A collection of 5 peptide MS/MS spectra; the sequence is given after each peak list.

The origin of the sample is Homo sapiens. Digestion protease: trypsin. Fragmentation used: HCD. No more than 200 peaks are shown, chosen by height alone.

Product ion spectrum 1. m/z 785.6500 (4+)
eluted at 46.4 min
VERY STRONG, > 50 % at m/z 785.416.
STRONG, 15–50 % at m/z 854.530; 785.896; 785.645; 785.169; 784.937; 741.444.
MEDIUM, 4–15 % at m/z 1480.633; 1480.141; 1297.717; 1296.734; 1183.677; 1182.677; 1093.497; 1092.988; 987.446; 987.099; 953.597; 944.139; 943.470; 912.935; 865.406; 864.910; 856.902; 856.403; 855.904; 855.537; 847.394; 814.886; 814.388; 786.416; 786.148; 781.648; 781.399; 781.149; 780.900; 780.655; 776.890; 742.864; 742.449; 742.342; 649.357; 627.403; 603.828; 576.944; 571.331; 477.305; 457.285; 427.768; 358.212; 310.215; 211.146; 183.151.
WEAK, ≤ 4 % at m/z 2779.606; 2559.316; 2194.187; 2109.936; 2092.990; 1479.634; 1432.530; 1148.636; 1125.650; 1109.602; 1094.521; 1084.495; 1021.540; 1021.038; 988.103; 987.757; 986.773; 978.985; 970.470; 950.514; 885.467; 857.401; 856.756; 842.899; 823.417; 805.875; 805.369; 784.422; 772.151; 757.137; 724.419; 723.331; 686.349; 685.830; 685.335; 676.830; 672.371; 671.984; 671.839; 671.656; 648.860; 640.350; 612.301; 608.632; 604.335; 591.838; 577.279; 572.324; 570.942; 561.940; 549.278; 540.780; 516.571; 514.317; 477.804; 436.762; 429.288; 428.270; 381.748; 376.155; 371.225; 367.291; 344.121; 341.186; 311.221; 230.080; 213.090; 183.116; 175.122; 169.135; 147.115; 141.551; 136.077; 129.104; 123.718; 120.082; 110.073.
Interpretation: (+42.01)-IGVFNTSGGSHSGQNSGTLNGGDVINLRPNK (0.90)
Calculated mass: 3138.5443 Da
Precursor mass error: +8.5 ppm
Backbone bonds with an ion: 12 of 30
Species: Homo sapiens
Matched peaks: Imm-H 110.073, Imm-F 120.082, y(1)-H2O 129.104, y(1) 147.115, GGD internal 230.080, y(3)-NH3 341.186, NGGD internal 344.121, y(3) 358.212, y(6)++ 371.225, y(7)++ 427.768, y(7)++ isotope 428.270, y(8)++ 477.305, y(8)++ isotope 477.804, y(4) 514.317, y(11)++ 591.838, y(5) 627.403, y(12)-NH3++ 640.350, y(12)++ 648.860, y(6)-NH3 724.419, y(6) 741.444, y(6) isotope 742.449, p-H2O++++ 781.149, p-H2O++++ isotope 781.399, p-H2O++++ 2nd isotope 781.648, y(7) 854.530, y(7) isotope 855.537, y(28)+++ 943.470, y(8) 953.597, b(20)-H2O++ 970.470, y(20)++ 1021.038, y(20)++ isotope 1021.540, y(10) 1125.650, y(11) 1182.677, y(11) isotope 1183.677, y(12) 1296.734

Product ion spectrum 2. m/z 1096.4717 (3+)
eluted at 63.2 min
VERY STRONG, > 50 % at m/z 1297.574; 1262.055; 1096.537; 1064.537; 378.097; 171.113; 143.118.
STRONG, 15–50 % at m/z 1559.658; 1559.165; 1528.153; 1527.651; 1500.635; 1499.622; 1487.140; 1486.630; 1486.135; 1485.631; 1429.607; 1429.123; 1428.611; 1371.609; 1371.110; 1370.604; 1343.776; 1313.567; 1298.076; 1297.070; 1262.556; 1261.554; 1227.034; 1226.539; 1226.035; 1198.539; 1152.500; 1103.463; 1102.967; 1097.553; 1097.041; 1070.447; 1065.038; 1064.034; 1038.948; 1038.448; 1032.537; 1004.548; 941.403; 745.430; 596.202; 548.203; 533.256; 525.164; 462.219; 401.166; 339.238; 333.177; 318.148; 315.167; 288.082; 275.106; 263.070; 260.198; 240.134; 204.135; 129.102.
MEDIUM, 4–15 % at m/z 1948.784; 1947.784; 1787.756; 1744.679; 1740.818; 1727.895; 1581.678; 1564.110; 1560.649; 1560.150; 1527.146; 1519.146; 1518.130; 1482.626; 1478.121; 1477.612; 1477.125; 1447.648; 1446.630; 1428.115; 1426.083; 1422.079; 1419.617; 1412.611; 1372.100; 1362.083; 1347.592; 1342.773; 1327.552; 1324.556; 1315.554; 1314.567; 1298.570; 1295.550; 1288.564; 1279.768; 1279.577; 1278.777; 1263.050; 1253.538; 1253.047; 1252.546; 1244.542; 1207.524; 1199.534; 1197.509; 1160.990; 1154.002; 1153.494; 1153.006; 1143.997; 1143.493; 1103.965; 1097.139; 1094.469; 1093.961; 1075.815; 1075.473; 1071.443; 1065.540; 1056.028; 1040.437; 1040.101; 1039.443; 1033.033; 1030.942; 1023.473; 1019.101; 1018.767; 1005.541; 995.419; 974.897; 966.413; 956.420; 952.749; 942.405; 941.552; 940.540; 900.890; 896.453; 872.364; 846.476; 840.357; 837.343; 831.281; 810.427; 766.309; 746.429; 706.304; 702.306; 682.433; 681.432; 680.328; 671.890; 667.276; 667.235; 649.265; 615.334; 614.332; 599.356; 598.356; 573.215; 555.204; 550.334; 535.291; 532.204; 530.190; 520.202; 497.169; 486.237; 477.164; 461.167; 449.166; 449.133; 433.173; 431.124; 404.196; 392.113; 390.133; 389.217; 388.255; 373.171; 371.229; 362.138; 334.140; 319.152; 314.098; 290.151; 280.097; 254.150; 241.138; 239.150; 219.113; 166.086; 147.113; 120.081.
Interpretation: AVM(+15.99)DDFAAFVEKC(+57.02)C(+57.02)KADDKETC(+57.02)FAEEGK (0.99)
Calculated mass: 3286.3927 Da
Precursor mass error: +0.2 ppm
Backbone bonds with an ion: 24 of 27
Species: Homo sapiens
Matched peaks: Imm-F 120.081, y(1)-H2O 129.102, a(2) 143.118, y(1) 147.113, b(2) 171.113, y(2) 204.135, FA internal 219.113, b(3)-CH4SO 254.150, M(+15.99)D internal 263.070, a(3) 290.151, y(3)-H2O 315.167, b(3) 318.148, b(3) isotope 319.152, y(3) 333.177, DFA internal 334.140, VM(+15.99)D internal 362.138, DKE internal 373.171, M(+15.99)DD internal 378.097, AAFV internal 389.217, b(4) 433.173, KC(+57.02)C(+57.02) internal 449.166, y(4) 462.219, VM(+15.99)DD internal 477.164, C(+57.02)C(+57.02)KA internal 520.202, M(+15.99)DDF internal 525.164, b(5)-H2O 530.190, y(5) 533.256, b(5) 548.203, y(6) 680.328, b(7)-CH4SO 702.306, b(7) 766.309, b(8) 837.343, y(7) 840.357, y(8) 941.403, y(8) isotope 942.405, y(17)++ 1038.448, y(17)++ isotope 1038.948, y(17)++ 2nd isotope 1039.443, y(9) 1070.447, y(9) isotope 1071.443, y(18)-H2O++ 1093.961, y(18)-H2O++ isotope 1094.469, y(18)++ 1102.967, y(18)++ isotope 1103.463, y(18)++ 2nd isotope 1103.965, y(19)-H2O++ 1143.493, y(19)-H2O++ isotope 1143.997, y(19)++ 1152.500, y(19)++ isotope 1153.006, y(10) 1198.539, y(10) isotope 1199.534, y(20)++ 1226.035, y(20)++ isotope 1226.539, y(20)++ 2nd isotope 1227.034, y(21)-H2O++ 1252.546, y(21)-H2O++ isotope 1253.047, y(21)-H2O++ 2nd isotope 1253.538, y(21)++ 1261.554, y(21)++ isotope 1262.055, y(21)++ 2nd isotope 1262.556, y(21)++ 3rd isotope 1263.050, y(22)-NH3++ 1288.564, y(11)-H2O 1295.550, y(22)++ 1297.070, y(22)++ isotope 1297.574, y(22)++ 2nd isotope 1298.076, y(22)++ 3rd isotope 1298.570, y(11) 1313.567, y(11) isotope 1314.567, y(23)-NH3++ 1362.083, y(23)++ 1370.604, y(23)++ isotope 1371.110, y(23)++ 2nd isotope 1371.609, y(23)++ 3rd isotope 1372.100, y(24)-NH3++ 1419.617, y(24)++ 1428.115, y(24)++ isotope 1428.611, y(24)++ 2nd isotope 1429.123, y(25)-NH3++ 1477.125, b(13)-H2O 1482.626, y(25)++ 1485.631, y(25)++ isotope 1486.135, y(25)++ 2nd isotope 1486.630, y(25)++ 3rd isotope 1487.140, y(13) 1499.622, b(13) 1500.635, y(15) 1787.756, y(16) 1947.784, y(16) isotope 1948.784

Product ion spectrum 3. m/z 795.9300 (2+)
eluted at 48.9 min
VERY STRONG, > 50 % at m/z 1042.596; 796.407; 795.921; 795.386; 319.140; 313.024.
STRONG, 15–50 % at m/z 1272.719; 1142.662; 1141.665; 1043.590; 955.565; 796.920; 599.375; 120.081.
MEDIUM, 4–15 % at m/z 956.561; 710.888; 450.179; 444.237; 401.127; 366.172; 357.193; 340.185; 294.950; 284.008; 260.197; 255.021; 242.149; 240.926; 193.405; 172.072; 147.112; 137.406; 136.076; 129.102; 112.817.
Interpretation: NGFMVSPMKPLEIK (0.90)
Calculated mass: 1589.8310 Da
Precursor mass error: +9.1 ppm
Backbone bonds with an ion: 8 of 13
Species: Homo sapiens
Matched peaks: Imm-F 120.081, y(1)-H2O 129.102, y(1) 147.112, b(2) 172.072, y(2) 260.197, b(3) 319.140, PLE internal 340.185, PMK internal 357.193, b(4) 450.179, y(5) 599.375, p++ 795.921, y(8) 955.565, y(8) isotope 956.561, y(9) 1042.596, y(9) isotope 1043.590, y(10) 1141.665, y(10) isotope 1142.662

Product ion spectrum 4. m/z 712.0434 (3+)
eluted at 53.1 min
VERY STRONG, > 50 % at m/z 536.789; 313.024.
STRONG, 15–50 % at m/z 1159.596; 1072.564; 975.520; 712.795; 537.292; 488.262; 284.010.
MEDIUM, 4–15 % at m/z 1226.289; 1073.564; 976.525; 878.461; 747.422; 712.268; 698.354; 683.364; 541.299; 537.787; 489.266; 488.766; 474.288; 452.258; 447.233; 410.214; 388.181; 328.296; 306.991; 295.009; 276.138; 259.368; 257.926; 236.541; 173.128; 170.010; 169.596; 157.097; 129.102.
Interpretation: ISSSLAIM(+15.99)GVSPPMSSVVVEK (0.90)
Calculated mass: 2133.1061 Da
Precursor mass error: +1.0 ppm
Backbone bonds with an ion: 7 of 20
Species: Homo sapiens
Matched peaks: y(1)-H2O 129.102, GV internal 157.097, a(2) 173.128, y(4) 474.288, b(5) 488.262, b(5) isotope 489.266, y(10)++ 536.789, y(10)++ isotope 537.292, b(6)-H2O 541.299, y(7) 747.422, y(8) 878.461, b(10) 975.520, b(10) isotope 976.525, y(10) 1072.564, y(10) isotope 1073.564, b(12) 1159.596

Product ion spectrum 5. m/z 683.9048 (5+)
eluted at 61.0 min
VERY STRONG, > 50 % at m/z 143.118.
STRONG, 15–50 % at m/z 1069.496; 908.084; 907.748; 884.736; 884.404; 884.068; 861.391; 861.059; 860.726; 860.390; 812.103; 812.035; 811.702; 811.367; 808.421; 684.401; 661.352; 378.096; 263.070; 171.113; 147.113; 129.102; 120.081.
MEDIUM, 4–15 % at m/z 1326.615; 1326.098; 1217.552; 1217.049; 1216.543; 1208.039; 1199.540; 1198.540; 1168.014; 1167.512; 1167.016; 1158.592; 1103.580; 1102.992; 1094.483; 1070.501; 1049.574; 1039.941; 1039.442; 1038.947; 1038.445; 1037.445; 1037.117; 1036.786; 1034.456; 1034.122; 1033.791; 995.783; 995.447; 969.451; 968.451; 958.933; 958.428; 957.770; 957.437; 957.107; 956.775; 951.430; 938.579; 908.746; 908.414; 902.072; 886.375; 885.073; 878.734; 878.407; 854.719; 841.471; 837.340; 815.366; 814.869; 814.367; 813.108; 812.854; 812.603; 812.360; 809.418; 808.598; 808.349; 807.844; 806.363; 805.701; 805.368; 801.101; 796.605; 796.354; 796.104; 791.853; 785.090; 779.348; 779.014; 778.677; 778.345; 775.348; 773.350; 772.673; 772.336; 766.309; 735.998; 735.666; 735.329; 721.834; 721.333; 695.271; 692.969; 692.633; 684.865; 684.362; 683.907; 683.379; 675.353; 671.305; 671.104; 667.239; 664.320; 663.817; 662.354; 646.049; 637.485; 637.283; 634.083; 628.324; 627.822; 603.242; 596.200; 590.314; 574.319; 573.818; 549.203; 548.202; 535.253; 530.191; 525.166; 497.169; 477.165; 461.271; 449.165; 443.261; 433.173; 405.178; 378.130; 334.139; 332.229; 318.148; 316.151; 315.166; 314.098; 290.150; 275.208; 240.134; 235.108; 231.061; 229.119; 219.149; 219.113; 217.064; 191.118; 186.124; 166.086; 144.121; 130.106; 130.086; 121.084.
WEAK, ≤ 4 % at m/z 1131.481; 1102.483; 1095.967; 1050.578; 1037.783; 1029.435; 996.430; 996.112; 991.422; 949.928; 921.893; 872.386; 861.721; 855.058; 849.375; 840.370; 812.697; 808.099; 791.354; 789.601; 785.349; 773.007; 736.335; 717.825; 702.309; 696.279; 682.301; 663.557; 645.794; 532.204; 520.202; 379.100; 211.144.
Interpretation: AVM(+15.99)DDFAAFVEKC(+57.02)C(+57.02)KADDKETC(+57.02)FAEEGKK (0.99)
Calculated mass: 3414.4877 Da
Precursor mass error: -0.0 ppm
Backbone bonds with an ion: 26 of 28
Species: Homo sapiens
Matched peaks: Imm-F 120.081, Imm-F isotope 121.084, y(1)-H2O 129.102, y(1)-NH3 130.086, y(1)-H2O isotope 130.106, a(2) 143.118, a(2) isotope 144.121, y(1) 147.113, b(2) 171.113, GK internal 186.124, FA-CO internal 191.118, FA internal 219.113, VE internal 229.119, DD internal 231.061, M(+15.99)D internal 263.070, y(2) 275.208, a(3) 290.150, KAD internal 315.166, b(3) 318.148, y(3) 332.229, DFA internal 334.139, M(+15.99)DD internal 378.096, DDF internal 378.130, M(+15.99)DD internal isotope 379.100, a(4) 405.178, b(4) 433.173, y(4)-H2O 443.261, KC(+57.02)C(+57.02) internal 449.165, y(4) 461.271, VM(+15.99)DD internal 477.165, C(+57.02)C(+57.02)KA internal 520.202, M(+15.99)DDF internal 525.166, b(5)-H2O 530.191, y(9)++ 535.253, b(5) 548.202, b(5) isotope 549.203, y(5) 590.314, y(6) 661.352, y(6) isotope 662.354, y(11)++ 663.817, y(11)++ isotope 664.320, p-CH4SO^5 671.104, p-CH4SO^5 isotope 671.305, p^5 683.907, y(17)+++ 692.633, y(17)+++ isotope 692.969, b(6) 695.271, b(6) isotope 696.279, b(7)-CH4SO 702.309, y(12)++ 721.333, y(12)++ isotope 721.834, y(18)+++ 735.329, y(18)+++ isotope 735.666, y(18)+++ 2nd isotope 735.998, y(18)+++ 3rd isotope 736.335, b(7) 766.309, b(8)-CH4SO 773.350, y(19)+++ 778.345, y(19)+++ isotope 778.677, y(19)+++ 2nd isotope 779.014, y(19)+++ 3rd isotope 779.348, y(14)-H2O++ 805.368, y(7) 808.421, y(7) isotope 809.418, y(20)+++ 811.367, y(20)+++ isotope 811.702, y(20)+++ 2nd isotope 812.035, y(14)++ 814.367, y(14)++ isotope 814.869, y(14)++ 2nd isotope 815.366, b(8) 837.340, y(21)+++ 860.390, y(21)+++ isotope 860.726, y(21)+++ 2nd isotope 861.059, y(21)+++ 3rd isotope 861.391, y(15)++ 878.407, y(22)+++ 884.068, y(22)+++ isotope 884.404, y(22)+++ 2nd isotope 884.736, y(22)+++ 3rd isotope 885.073, b(15)-NH3++ 886.375, y(23)+++ 907.748, y(23)+++ isotope 908.084, y(23)+++ 2nd isotope 908.414, y(23)+++ 3rd isotope 908.746, b(16)-NH3++ 921.893, y(8)-NH3 951.430, y(24)+++ 956.775, y(24)+++ isotope 957.107, y(24)+++ 2nd isotope 957.437, y(24)+++ 3rd isotope 957.770, y(16)++ 958.428, y(16)++ isotope 958.933, y(8) 968.451, y(8) isotope 969.451, y(17)-H2O++ 1029.435, y(17)++ 1038.445, y(17)++ isotope 1038.947, y(17)++ 2nd isotope 1039.442, y(17)++ 3rd isotope 1039.941, y(9) 1069.496, y(9) isotope 1070.501, y(18)++ 1102.483, y(18)++ isotope 1102.992, y(19)++ 1167.016, y(19)++ isotope 1167.512, y(19)++ 2nd isotope 1168.014, y(10) 1198.540, y(10) isotope 1199.540, y(20)-NH3++ 1208.039, y(20)++ 1216.543, y(20)++ isotope 1217.049, y(20)++ 2nd isotope 1217.552